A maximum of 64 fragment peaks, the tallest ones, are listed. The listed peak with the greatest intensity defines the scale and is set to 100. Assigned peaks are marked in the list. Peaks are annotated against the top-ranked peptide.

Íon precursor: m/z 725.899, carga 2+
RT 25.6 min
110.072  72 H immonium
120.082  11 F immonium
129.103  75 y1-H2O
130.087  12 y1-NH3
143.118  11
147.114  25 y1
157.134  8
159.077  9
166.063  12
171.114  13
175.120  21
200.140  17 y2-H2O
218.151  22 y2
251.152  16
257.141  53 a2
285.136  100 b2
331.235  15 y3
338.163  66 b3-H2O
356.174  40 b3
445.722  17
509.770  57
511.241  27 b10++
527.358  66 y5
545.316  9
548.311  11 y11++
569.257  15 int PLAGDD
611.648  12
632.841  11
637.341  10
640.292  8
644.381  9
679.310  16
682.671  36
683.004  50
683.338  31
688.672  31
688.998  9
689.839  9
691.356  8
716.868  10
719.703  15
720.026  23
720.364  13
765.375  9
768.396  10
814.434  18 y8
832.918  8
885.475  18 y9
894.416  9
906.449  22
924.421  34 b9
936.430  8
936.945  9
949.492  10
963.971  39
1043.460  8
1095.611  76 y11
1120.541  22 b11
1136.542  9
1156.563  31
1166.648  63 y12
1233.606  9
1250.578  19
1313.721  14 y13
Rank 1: HFAPLAGDDPVLAK
Estimated confidence: very likely, 90%
Next best: none in contention
Formula: C67H103N17O19 | Precursor neutral mass: 1449.783 Da | Order not shown by the fragments: P4-L5, G7-D9

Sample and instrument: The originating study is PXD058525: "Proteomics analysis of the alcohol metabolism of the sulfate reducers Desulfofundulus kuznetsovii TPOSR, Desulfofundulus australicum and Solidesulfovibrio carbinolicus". The sample: material: cells; genotype: wild type; treatment: electron donor: methanol; dose: 20 mM; medium: sulfate basal medium with cobalt and vitamin B12; time: mid-exponential phase. Digested with trypsin. Instrument used: Orbitrap Exploris 480. Fragmentation used: HCD.